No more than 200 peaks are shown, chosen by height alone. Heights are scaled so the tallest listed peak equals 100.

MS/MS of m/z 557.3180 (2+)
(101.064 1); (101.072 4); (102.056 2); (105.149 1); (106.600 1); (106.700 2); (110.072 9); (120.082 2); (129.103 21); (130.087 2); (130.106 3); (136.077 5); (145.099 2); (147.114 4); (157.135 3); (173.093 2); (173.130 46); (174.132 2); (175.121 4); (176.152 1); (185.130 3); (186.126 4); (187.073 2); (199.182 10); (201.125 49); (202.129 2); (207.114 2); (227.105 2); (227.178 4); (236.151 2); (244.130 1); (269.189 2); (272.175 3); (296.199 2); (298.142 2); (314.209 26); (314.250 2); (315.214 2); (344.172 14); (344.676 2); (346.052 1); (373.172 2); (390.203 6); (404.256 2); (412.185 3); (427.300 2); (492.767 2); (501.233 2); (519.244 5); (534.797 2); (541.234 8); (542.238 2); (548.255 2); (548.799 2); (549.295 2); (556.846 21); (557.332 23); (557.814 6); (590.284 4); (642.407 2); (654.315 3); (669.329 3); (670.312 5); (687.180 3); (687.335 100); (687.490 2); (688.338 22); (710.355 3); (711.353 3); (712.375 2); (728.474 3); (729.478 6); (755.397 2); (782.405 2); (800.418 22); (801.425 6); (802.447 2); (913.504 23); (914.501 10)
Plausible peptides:
* TVIIPAENEK | 90%
Chemical formula: C49H84N12O17 | Calculated mass: 1112.6077 Da | Precursor error: +12.3 ppm | Bond coverage: 7 of 9 | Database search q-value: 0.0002 | From protein: Lon protease (lon, A0A4P6HRY7) | Neutral mass: 1112.621 Da
Fragment ions:
ion	m/z
y6	687.34
b2	201.13
a2	173.13
b3	314.21
y8	913.50
y7	800.42
y6 13C	688.34
y1-H2O	129.10
y6^2	344.17
int. II-CO	199.18
y8 13C	914.50
y3	390.20
y7 13C	801.43
y6-NH3	670.31
y4	519.24
y5	590.28
int. II	227.18
y1	147.11
y6-H2O	669.33
int. PAEN	412.19
y1-H2O 13C	130.11
imm. E	102.06
y6^2 13C	344.68
a2 13C	174.13
b3 13C	315.21
y1-NH3	130.09
b3-H2O	296.20
int. PAE	298.14
y4-H2O	501.23
y3-NH3	373.17
y7-H2O	782.41
b4	427.30
parent-NH3^2	548.80
b2 13C	202.13

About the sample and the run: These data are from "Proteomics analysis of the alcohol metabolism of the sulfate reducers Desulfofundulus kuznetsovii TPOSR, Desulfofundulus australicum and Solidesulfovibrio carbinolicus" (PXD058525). Recorded for this sample: material: cells; genotype: wild type; treatment: electron donor: ethanol; dose: 20 mM; medium: sulfate basal medium with cobalt and vitamin B12; time: mid-exponential phase. Protease used: trypsin. For these measurements the instrument was Orbitrap Exploris 480 and fragmentation was done by HCD.